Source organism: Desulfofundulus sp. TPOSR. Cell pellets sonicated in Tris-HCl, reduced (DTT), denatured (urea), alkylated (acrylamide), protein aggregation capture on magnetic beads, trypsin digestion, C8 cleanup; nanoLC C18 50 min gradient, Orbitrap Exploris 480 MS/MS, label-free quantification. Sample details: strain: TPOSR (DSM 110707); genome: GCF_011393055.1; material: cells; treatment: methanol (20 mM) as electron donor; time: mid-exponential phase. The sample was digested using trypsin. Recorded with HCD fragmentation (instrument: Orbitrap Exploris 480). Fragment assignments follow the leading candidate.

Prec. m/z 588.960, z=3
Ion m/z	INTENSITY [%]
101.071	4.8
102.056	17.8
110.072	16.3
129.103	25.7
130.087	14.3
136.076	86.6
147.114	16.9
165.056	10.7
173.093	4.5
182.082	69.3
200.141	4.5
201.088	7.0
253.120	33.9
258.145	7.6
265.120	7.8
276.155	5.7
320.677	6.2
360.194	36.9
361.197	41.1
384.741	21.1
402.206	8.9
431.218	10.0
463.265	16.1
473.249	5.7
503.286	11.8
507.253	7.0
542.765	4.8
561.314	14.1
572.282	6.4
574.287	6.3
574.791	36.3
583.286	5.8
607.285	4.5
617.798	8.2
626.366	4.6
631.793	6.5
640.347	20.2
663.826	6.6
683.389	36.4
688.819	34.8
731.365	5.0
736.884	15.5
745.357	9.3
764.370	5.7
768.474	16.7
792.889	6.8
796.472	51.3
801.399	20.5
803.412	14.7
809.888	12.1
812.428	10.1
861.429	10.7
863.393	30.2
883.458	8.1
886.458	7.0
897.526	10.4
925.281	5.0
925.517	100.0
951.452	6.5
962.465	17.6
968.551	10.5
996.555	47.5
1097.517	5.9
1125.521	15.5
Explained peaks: {"imm. Y": 136.076, "b11^2+": 688.819, "b7": 863.393, "y1-H2O": 129.103, "y13^2+": 801.399, "y5": 640.347, "imm. E": 102.056, "b8": 962.465, "y1": 147.114, "imm. H": 110.072, "b9": 1125.521, "y12^2+": 736.884, "y6": 803.412, "y1-NH3": 130.087, "b13^2+": 809.888, "y4": 503.286, "b12^2+": 745.357, "y6^2+": 402.206, "a2": 265.120, "y2-H2O": 258.145, "y8-H2O^2+": 507.253, "y13-NH3^2+": 792.889, "b10^2+": 631.793, "y5^2+": 320.677, "prec-NH3^3+": 583.286, "y2": 276.155}
Likeliest peptide: YEDRLGEVYHNIEK (confident, 99%)
Elemental formula: C78H117N21O26
Theoretical neutral mass: 1763.8479 Da
Matched intensity: 39%
Bond coverage: 9 of 13
Observed mass: 1763.858 Da